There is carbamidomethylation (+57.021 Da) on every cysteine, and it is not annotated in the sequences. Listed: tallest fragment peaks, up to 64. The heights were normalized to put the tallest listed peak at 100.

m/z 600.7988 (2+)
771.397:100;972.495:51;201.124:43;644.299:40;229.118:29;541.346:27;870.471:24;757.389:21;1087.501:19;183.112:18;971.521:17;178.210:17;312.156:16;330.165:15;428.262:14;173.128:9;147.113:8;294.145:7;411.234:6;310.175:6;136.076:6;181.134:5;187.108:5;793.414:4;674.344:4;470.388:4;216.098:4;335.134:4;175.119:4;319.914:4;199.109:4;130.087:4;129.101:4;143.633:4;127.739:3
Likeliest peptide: LDTNLGNYYK
Confidence in the match: 99%
Alternatives: -
Bond coverage: 7 of 9; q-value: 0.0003; Protein's organism: Trichoplusia ni; Observed mass: 1199.583 Da; Order taken from the database: G6-Y8
What each peak is: 129.101: y1-H2O, 130.087: y1-NH3, 136.076: Y immonium, 147.113: y1, 201.124: a2, 216.098: TN internal, 229.118: b2, 310.175: y2, 312.156: b3-H2O, 330.165: b3, 335.134: GNY internal, 644.299: y5, 757.389: y6, 1087.501: y9

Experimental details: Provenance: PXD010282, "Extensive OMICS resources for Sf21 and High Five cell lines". The study covers Spodoptera frugiperda and Trichoplusia ni. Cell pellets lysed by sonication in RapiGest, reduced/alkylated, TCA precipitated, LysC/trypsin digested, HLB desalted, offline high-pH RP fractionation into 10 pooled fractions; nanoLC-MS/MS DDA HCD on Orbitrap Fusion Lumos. The digesting enzyme was trypsin. Note that fragments of known charge are reported as if singly charged.